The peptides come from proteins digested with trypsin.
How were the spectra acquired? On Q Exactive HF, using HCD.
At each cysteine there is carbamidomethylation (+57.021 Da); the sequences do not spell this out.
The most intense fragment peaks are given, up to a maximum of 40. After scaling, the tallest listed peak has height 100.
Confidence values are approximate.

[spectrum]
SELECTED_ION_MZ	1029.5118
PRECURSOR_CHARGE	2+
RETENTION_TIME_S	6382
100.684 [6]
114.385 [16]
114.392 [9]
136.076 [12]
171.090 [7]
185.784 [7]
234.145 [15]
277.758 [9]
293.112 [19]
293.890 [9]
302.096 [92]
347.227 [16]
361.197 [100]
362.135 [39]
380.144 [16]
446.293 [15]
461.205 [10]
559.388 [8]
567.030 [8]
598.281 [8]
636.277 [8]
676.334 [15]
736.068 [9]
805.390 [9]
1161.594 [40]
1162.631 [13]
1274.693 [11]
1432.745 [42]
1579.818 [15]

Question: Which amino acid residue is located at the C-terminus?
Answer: The residue is lysine (K).

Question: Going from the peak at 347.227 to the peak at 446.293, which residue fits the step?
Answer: The spacing comes out at 99.066. That corresponds to valine (V), residue mass 99.068.

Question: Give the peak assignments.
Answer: 234.145 [y2] | 347.227 [y3] | 446.293 [y4] | 559.388 [y5] | 1161.594 [y11] | 1274.693 [y12] | 1432.745 [y14] | 1579.818 [y15] | 293.112 [b2] | 380.144 [b3] | 362.135 [b3-H2O] | 461.205 [b4-H2O] | 136.076 [Y immonium]

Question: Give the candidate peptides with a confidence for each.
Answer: YESVFGTLGDDDTVLVISK
Posterior probability: 0.99

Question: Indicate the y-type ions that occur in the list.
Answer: y2, y3, y4, y5, y11, y12, y14 and y15.

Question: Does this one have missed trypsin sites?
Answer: No missed cleavages.

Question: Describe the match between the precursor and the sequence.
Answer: The computed m/z is 1029.5175; the error is therefore -5.5 ppm.